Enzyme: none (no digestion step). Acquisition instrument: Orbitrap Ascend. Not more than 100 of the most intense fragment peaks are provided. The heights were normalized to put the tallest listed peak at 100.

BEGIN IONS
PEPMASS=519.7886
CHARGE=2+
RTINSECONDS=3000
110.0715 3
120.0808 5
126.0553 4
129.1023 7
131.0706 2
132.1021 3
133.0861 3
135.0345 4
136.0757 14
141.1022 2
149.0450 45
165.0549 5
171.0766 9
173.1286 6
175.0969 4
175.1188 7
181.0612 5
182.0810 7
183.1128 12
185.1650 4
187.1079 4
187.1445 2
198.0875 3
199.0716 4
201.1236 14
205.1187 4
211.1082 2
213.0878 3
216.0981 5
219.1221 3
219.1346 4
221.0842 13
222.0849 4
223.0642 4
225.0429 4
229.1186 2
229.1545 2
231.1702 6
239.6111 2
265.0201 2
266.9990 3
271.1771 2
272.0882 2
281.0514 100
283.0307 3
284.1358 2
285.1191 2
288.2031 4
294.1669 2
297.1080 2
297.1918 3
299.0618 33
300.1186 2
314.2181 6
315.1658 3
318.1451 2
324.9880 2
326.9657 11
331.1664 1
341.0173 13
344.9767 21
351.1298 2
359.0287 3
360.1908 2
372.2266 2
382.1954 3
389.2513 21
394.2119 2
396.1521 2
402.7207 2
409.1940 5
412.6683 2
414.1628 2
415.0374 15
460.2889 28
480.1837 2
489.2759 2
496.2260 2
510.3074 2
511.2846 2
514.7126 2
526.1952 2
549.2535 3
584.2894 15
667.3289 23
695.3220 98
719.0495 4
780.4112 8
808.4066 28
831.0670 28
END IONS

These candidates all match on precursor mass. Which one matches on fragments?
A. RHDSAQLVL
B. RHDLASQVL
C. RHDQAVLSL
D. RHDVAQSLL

Final answer: A, RHDSAQLVL. Counting the matched b and y ions gives 8 for A, 5 for B, 4 for C and 3 for D.

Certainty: 99%
Peak annotations:
- 110.07: immonium H
- 132.10: y1
- 231.17: y2
- 239.61: b4-H2O++
- 284.14: b5++
- 294.17: b2
- 409.19: b3
- 496.23: b4
- 549.25: b5-H2O
- 667.33: a6
- 695.32: b6
- 780.41: a7
- 808.41: b7